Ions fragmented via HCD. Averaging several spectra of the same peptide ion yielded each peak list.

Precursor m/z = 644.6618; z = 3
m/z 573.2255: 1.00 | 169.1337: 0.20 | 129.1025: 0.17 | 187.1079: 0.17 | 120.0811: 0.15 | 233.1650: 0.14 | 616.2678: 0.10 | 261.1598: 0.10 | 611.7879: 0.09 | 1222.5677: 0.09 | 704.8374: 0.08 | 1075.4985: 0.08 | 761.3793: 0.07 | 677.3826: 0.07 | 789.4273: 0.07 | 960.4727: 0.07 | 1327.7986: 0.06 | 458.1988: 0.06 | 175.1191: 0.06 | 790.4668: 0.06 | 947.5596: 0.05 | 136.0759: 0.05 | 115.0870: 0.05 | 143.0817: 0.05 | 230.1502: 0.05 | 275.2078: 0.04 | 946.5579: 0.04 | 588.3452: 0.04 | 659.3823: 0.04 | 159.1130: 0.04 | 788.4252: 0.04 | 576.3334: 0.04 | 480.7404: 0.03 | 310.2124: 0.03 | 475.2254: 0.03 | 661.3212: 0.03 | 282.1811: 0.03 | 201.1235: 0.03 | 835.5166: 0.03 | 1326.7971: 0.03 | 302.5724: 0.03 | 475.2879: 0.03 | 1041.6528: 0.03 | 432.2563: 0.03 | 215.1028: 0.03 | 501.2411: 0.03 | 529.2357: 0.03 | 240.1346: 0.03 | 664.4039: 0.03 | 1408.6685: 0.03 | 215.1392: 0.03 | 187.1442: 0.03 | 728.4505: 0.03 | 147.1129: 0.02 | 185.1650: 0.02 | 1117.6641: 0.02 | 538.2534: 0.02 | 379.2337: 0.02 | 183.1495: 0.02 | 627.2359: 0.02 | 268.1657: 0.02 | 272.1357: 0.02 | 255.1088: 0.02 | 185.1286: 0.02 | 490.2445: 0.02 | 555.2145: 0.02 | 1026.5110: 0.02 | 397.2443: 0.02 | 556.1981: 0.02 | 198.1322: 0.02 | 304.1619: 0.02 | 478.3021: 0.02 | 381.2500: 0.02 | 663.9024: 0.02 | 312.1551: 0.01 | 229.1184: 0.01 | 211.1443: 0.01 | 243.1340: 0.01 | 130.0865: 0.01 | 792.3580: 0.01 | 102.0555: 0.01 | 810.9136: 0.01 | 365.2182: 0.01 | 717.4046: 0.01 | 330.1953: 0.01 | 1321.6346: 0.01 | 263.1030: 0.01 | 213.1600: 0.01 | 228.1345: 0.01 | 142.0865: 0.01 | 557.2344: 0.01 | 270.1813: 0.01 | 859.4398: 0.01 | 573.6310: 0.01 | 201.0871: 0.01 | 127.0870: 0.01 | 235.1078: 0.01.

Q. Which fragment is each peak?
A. y1 (175.1191), y2 (304.1619), y3 (432.2563), y5 (588.3452), y6 (659.3823), y6++ (330.1953), y7 (788.4252), y9 (960.4727), y9++ (480.7404), y10 (1075.4985), y10++ (538.2534), y11 (1222.5677), y11++ (611.7879), y12 (1321.6346), y12++ (661.3212), y13 (1408.6685), y13++ (704.8374), y14++ (761.3793), y15++ (810.9136), y16++ (859.4398), b2 (215.1028), b3 (312.1551), a2 (187.1079), internal AGV (228.1345), internal PVI (310.2124), internal PVIS (397.2443), imm. E (102.0555), imm. F (120.0811)

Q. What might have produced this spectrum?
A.
* DVPVISVFDGDEAGVKER (prob. 0.99)

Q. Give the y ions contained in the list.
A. y1, y2, y3, y5, y6, y7, y9, y10, y11, y12, y13, y14, y15 and y16.